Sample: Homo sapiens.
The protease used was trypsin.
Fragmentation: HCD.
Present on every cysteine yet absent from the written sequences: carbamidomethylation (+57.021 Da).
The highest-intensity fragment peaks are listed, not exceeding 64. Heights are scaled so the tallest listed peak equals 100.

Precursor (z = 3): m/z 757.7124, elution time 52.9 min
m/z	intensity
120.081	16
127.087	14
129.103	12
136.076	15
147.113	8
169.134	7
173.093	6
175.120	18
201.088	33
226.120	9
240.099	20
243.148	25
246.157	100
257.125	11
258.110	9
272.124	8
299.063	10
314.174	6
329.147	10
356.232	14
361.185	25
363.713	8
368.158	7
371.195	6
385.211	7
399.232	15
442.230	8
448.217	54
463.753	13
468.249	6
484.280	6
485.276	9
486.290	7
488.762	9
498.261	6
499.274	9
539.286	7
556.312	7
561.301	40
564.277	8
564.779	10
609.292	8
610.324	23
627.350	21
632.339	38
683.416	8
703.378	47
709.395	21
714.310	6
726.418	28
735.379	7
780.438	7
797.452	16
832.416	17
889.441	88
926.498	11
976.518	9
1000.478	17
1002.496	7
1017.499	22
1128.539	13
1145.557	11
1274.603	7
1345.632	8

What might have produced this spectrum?
(+43.01)-AKLEAAVAEAEQQGEAALSDAR (99%)

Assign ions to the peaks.
173.093 internal EA-CO
175.120 y1
201.088 internal EA
226.120 b2-NH3
240.099 internal EQ-H2O
243.148 b2
246.157 y2
257.125 internal QQ
258.110 internal EQ
272.124 internal EAA
314.174 b6^2
329.147 internal AEQ
356.232 b3
361.185 y3
363.713 b7^2
371.195 internal EAAV
385.211 internal LEAA
399.232 b8^2
448.217 y4
463.753 b9^2
468.249 b4-NH3
485.276 b4
499.274 b10^2
539.286 b5-NH3
556.312 b5
561.301 y5
564.277 y11-H2O^2
564.779 y11-H2O^2 isotope
610.324 b6-NH3
627.350 b6
632.339 y6
703.378 y7
709.395 b7-NH3
726.418 b7
797.452 b8
832.416 y8
889.441 y9
926.498 b9
1000.478 y10-NH3
1017.499 y10
1128.539 y11-NH3
1145.557 y11
1274.603 y12
1345.632 y13